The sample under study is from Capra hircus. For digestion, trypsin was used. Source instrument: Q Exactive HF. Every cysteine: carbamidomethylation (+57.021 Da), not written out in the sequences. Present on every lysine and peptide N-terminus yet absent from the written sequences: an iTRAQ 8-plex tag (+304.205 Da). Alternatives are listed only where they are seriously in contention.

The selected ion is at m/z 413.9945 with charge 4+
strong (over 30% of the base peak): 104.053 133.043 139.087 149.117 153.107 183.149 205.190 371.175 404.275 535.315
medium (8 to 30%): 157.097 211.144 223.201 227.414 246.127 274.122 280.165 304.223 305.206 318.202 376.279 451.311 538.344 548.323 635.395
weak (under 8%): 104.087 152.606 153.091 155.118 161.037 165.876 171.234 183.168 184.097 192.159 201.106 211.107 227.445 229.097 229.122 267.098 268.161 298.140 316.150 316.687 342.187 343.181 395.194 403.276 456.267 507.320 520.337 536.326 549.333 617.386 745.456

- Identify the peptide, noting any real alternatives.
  {"VMPICLPSK": "high"}

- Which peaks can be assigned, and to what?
  451.311 is y1, 538.344 is y2, 635.395 is y3, 318.202 is y3++, 404.275 is b1, 535.315 is b2, 745.456 is b4, 520.337 is y2-H2O, 617.386 is y3-H2O, 376.279 is a1, 507.320 is a2, 104.053 is M immonium, 133.043 is C(cam) immonium